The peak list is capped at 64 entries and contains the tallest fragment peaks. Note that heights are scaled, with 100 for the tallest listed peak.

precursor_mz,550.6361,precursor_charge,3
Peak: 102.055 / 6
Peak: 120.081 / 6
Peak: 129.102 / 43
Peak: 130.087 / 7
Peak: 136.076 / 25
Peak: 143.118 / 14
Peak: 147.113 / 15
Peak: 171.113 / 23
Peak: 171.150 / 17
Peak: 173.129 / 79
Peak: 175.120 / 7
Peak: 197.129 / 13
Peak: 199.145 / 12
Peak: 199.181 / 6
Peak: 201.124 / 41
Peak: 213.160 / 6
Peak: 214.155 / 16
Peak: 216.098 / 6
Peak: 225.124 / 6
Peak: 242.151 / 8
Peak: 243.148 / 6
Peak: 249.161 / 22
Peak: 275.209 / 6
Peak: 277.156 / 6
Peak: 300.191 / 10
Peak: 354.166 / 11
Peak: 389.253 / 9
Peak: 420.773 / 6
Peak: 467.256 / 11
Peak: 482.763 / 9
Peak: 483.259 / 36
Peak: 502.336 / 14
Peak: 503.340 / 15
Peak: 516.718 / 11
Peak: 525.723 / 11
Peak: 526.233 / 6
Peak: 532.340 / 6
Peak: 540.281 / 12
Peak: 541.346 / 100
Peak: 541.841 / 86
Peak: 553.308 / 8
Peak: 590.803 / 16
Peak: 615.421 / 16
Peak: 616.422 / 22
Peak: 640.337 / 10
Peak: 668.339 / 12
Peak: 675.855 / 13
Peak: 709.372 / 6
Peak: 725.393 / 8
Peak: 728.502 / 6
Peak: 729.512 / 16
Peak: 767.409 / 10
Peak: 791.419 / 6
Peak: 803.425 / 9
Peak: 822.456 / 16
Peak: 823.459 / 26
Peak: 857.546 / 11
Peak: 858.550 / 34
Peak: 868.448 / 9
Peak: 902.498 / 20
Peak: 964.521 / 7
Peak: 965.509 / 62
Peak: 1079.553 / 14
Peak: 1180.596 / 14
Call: SIVAVTNPTVN(deam)SYKR - very strong, 99%
Modifications: deamidation on N11
Molecular formula: C72H120N20O24
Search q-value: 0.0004
From protein: Glutamine synthetase (glnA, O59648)
Protein positions: 287-301
Taxon: Methanococcus maripaludis
Fragment ions:
ion	m/z
Imm-Y	136.076
a2	173.129
y1	175.120
b2	201.124
y4²⁺	277.156
b3	300.191
y8²⁺	483.259
y9²⁺	540.281
y4	553.308
y10²⁺	590.803
y11²⁺	640.337
y5	668.339
y12²⁺	675.855
y13²⁺	725.393
y6	767.409
y7	868.448
y8	965.509
y9	1079.553
y10	1180.596

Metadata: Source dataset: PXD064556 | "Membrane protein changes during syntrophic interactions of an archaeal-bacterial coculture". The study covers Nitratidesulfovibrio vulgaris str. Hildenborough and Methanococcus maripaludis S2. Sample details: treatment: monoculture; material: whole cells; medium: CCMA medium, anaerobic, 37 °C; time: stationary phase. Protein digestion was performed with trypsin. Fragmentation was carried out by HCD, with Orbitrap Exploris 480 as the instrument.